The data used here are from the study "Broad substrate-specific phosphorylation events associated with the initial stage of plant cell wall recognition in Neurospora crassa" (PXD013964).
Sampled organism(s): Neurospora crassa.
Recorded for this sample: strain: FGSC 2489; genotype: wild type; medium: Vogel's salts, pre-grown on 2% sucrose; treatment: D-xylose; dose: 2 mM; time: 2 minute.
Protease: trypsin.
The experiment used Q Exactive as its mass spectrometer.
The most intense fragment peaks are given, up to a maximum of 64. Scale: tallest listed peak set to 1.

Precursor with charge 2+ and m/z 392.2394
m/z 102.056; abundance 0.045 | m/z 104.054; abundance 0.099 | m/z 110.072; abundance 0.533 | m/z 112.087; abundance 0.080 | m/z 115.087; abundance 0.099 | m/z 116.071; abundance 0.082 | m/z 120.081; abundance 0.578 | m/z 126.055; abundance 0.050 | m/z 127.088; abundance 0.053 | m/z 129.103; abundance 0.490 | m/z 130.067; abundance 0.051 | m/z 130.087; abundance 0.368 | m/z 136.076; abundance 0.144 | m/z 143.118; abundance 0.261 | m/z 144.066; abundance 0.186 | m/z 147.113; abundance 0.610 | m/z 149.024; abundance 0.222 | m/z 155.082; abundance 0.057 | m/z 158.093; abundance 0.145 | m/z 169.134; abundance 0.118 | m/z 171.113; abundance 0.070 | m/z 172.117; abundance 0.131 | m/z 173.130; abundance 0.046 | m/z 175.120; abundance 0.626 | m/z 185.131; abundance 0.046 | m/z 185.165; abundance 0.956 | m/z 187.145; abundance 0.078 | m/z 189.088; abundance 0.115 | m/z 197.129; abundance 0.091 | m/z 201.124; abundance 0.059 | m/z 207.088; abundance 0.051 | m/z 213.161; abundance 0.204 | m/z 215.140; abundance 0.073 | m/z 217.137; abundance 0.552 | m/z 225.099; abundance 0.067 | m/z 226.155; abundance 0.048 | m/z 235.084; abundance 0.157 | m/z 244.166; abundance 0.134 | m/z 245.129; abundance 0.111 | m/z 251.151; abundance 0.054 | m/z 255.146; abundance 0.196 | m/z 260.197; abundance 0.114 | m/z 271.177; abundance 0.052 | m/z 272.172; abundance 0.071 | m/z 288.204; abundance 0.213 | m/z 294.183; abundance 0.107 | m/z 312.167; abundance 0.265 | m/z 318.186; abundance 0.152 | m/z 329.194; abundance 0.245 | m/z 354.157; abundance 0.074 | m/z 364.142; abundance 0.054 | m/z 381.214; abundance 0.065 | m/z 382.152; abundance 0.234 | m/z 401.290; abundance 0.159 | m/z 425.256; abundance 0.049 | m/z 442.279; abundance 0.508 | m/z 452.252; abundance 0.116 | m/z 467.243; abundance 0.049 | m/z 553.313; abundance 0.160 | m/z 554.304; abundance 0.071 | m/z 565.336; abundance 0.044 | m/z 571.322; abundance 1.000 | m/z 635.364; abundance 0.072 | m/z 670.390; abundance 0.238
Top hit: LVEIGPR
Assignment confidence: likely, 65%
Alternatives: LVELGPR, long shot, 35%
These differ only by I and L, which have the same mass.
Measured neutral mass: 782.464 Da
Marked peaks (top candidate): Imm-E (102.056), Imm-R-NH3 (112.087), y1-NH3+ (158.093), y1+ (175.120), a2+ (185.165), b2+ (213.161), y2-NH3+ (255.146), y2+ (272.172), y3-NH3+ (312.167), y3+ (329.194), y4-NH3+ (425.256), y4+ (442.279), y5-H2O+ (553.313), y5+ (571.322), y6+ (670.390)